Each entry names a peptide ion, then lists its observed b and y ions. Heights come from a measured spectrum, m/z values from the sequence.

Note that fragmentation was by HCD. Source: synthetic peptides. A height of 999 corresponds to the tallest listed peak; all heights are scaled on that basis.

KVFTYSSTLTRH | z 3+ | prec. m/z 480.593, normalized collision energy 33
156.077	500 [y1];
207.116	57 [y3(2+)];
228.171	91 [b2];
263.658	170 [y4(2+)];
312.178	136 [y2];
314.182	204 [y5(2+)];
357.698	114 [y6(2+)];
363.695	23 [b6(2+)];
375.239	79 [b3];
401.214	102 [y7(2+)];
413.226	999 [y3];
476.287	307 [b4];
482.746	102 [y8(2+)];
526.310	885 [y4];
533.270	114 [y9(2+)];
606.804	125 [y10(2+)];
627.357	590 [y5];
639.350	227 [b5];
642.851	23 [b11(2+)];
656.338	45 [y11(2+)];
714.389	522 [y6];
726.382	68 [b6];
801.421	500 [y7];
813.414	57 [b7];
914.462	23 [b8];
964.485	204 [y8];
1065.532	79 [y9]

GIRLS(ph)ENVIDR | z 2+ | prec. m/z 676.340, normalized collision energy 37
171.113	110 [b2];
175.119	999 [y1];
290.146	90 [y2];
327.214	260 [b3];
403.230	70 [y3];
440.298	50 [b4];
502.298	50 [y4];
616.341	200 [y5];
745.384	130 [y6];
850.382	50 [b7]

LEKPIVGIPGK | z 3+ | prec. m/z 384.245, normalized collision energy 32
147.113	110 [y1];
151.097	60 [y3(2+)];
204.134	250 [y2];
243.134	50 [b2];
301.187	999 [y3];
371.229	20 [b3];
390.753	30 [y8(2+)];
414.271	20 [y4];
468.282	30 [b4];
471.293	90 [y5];
570.361	50 [y6];
581.366	50 [b5];
737.456	30 [b7];
780.498	30 [y8]

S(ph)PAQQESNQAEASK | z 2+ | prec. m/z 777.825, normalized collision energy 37
147.113	340 [y1];
234.145	909 [y2];
265.058	559 [b2];
305.182	999 [y3];
336.096	719 [b3];
434.225	719 [y4];
464.154	110 [b4];
505.262	839 [y5];
610.281	40 [y11(2+)];
633.320	290 [y6];
694.326	80 [y13(2+)];
747.363	400 [y7];
834.395	899 [y8];
963.438	819 [y9];
1091.496	509 [y10];
1219.555	549 [y11];
1290.592	110 [y12]

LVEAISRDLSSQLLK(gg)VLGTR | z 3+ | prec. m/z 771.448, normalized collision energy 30
175.119	40 [y1];
213.160	250 [b2];
276.167	40 [y2];
333.188	290 [y3];
342.202	90 [b3];
394.243	60 [y6(2+)];
413.239	70 [b4];
446.272	200 [y4];
450.785	130 [y7(2+)];
499.287	20 [b9(2+)];
507.327	80 [y8(2+)];
526.324	30 [b5];
542.803	40 [b10(2+)];
545.341	290 [y5];
571.356	20 [y9(2+)];
614.872	20 [y10(2+)];
650.349	110 [b12(2+)];
658.388	10 [y11(2+)];
706.891	80 [b13(2+)];
763.433	30 [b14(2+)];
769.457	20 [b7];
787.478	410 [y6];
850.494	20 [y14(2+)];
884.484	100 [b8];
894.010	210 [y15(2+)];
900.562	330 [y7];
934.036	20 [b16(2+)];
950.552	190 [y16(2+)];
986.071	300 [y17(2+)];
990.578	30 [b17(2+)];
997.568	120 [b9];
1013.647	160 [y8];
1050.592	999 [y18(2+)];
1084.600	80 [b10];
1100.126	120 [y19(2+)];
1141.705	30 [y9];
1171.632	50 [b11];
1228.737	10 [y10];
1299.690	130 [b12];
1315.769	20 [y11];
1412.774	70 [b13];
1525.858	70 [b14]

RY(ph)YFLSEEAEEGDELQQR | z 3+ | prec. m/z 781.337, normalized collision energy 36
175.119	310 [y1];
303.178	310 [y2];
431.236	340 [y3];
455.697	30 [b6(2+)];
544.320	440 [y4];
563.201	50 [b3];
673.363	430 [y5];
710.270	400 [b4];
788.390	280 [y6];
823.354	749 [b5];
845.411	999 [y7];
974.454	519 [y8];
1039.428	519 [b7];
1103.496	330 [y9];
1168.471	390 [b8];
1174.533	170 [y10];
1239.508	150 [b9];
1368.551	60 [b10]

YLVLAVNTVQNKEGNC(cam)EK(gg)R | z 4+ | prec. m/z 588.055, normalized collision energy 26
175.119	50 [y1];
277.155	819 [b2];
376.223	200 [b3];
492.572	40 [y11(3+)];
526.255	30 [y12(3+)];
560.344	40 [b5];
564.269	120 [y13(3+)];
567.770	60 [y8(2+)];
597.292	170 [y14(3+)];
620.971	180 [y15(3+)];
624.791	150 [y9(2+)];
658.666	290 [y16(3+)];
688.820	460 [y10(2+)];
691.688	300 [y17(3+)];
738.355	250 [y11(2+)];
788.878	370 [y12(2+)];
845.900	999 [y13(2+)];
895.434	500 [y14(2+)];
930.953	939 [y15(2+)];
987.495	160 [y16(2+)]

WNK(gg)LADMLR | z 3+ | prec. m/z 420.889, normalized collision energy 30
175.119	240 [y1];
210.125	30 [y3(2+)];
272.137	40 [b3(2+)];
288.203	250 [y2];
301.130	80 [b2];
303.157	10 [y5(2+)];
419.243	609 [y3];
480.768	40 [y7(2+)];
534.270	999 [y4];
543.267	120 [b3];
605.308	999 [y5];
656.351	30 [b4];
718.392	280 [y6]